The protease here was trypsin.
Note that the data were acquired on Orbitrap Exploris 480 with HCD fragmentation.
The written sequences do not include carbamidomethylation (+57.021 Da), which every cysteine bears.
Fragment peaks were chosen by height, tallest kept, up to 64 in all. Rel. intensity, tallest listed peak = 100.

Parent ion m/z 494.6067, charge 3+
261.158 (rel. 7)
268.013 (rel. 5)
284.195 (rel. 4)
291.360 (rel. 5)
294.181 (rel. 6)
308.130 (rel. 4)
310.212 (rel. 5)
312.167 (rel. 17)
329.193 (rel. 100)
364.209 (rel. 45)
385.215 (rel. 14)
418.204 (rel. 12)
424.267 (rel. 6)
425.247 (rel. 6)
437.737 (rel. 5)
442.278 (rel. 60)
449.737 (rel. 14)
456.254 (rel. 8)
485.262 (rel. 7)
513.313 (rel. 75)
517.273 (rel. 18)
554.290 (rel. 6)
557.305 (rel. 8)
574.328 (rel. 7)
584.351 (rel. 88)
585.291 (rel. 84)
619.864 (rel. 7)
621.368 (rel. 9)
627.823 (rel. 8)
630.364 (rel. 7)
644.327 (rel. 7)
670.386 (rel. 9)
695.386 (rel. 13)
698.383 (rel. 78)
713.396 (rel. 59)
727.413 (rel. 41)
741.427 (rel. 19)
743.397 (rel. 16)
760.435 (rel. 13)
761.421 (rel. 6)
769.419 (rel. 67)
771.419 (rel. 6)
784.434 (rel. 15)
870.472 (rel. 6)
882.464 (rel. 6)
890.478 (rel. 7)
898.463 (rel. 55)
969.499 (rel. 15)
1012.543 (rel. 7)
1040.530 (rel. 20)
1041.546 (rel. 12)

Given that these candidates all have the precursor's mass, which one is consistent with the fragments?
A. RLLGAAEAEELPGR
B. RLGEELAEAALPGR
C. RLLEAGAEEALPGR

Choice B, RLGEELAEAALPGR. Matched fragment ions of the b and y series: 4 for A, 15 for B and 6 for C.

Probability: 99%
What each peak is: y3-NH3 (312.167) | y3 (329.193) | b7^2 (385.215) | y4-H2O (424.267) | y4-NH3 (425.247) | y4 (442.278) | b8^2 (449.737) | b4 (456.254) | y5 (513.313) | a5 (557.305) | y6 (584.351) | b5 (585.291) | a6 (670.386) | y7-H2O (695.386) | b6 (698.383) | y7 (713.396) | a7 (741.427) | b7 (769.419) | y8 (784.434) | a8 (870.472) | b8 (898.463) | b9 (969.499) | a10 (1012.543) | b10 (1040.530)